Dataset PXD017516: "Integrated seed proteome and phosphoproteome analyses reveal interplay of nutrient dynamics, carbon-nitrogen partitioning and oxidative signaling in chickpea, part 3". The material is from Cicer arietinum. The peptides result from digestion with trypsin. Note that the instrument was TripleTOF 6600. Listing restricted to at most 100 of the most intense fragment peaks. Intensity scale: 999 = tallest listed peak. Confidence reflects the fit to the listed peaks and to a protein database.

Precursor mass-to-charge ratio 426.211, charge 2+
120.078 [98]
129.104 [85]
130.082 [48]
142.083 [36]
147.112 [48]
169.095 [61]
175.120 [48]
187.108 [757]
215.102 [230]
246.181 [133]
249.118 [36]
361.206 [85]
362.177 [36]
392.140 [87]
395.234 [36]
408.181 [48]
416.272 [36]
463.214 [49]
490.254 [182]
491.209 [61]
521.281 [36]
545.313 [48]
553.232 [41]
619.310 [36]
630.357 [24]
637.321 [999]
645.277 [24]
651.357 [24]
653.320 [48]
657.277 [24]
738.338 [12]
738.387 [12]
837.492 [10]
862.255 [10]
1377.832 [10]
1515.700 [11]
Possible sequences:
1. DVFEDVK	almost certain
Modified residues: none | Elemental formula: C38H58N8O14 | Monoisotopic mass: 850.4072 Da | Backbone bonds with an ion: 5 of 6 | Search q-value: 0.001 | Protein's organism: Cicer arietinum | Precursor neutral mass: 850.407 Da
Peak annotations: 120.078 (immonium F), 147.112 (y1), 187.108 (a2), 215.102 (b2), 246.181 (y2), 361.206 (y3), 362.177 (b3), 463.214 (a4), 490.254 (y4), 491.209 (b4), 619.310 (y5-H2O), 637.321 (y5)